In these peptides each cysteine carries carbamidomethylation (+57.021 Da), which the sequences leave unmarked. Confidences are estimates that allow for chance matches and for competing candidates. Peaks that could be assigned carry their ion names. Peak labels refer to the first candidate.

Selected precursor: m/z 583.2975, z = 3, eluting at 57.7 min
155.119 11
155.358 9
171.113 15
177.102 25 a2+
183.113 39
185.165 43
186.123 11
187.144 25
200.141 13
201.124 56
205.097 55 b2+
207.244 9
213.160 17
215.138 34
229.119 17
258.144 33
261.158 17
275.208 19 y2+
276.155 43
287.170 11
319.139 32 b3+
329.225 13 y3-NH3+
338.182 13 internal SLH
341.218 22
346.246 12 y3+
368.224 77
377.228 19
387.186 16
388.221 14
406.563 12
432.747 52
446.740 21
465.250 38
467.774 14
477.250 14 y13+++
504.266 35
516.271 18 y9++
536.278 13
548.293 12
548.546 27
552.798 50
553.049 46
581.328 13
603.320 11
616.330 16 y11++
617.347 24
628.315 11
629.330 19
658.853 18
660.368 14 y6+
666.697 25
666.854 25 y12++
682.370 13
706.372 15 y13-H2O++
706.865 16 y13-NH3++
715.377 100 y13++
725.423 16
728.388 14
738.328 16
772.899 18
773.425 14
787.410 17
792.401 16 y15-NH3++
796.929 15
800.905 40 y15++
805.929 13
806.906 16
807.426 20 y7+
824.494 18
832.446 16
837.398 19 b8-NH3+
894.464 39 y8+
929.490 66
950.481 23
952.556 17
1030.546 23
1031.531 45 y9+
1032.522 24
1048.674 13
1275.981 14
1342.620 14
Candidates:
#1 FGNPTSLHSFGQEAKK (firm, 99%)
Modified residues: none
Theoretical neutral mass: 1746.8689 Da
Intensity explained: 29%
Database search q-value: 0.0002
Organism: Aquifex aeolicus
Residues the ladder does not order: S6-L7, G11-E13

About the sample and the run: The sample comes from Aquifex aeolicus. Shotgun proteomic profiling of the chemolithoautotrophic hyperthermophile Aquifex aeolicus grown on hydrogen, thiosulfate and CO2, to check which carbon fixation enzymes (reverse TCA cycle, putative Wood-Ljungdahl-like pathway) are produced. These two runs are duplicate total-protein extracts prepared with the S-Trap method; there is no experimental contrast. The digesting enzyme was trypsin. Fragmentation by HCD; spectra measured on Q Exactive.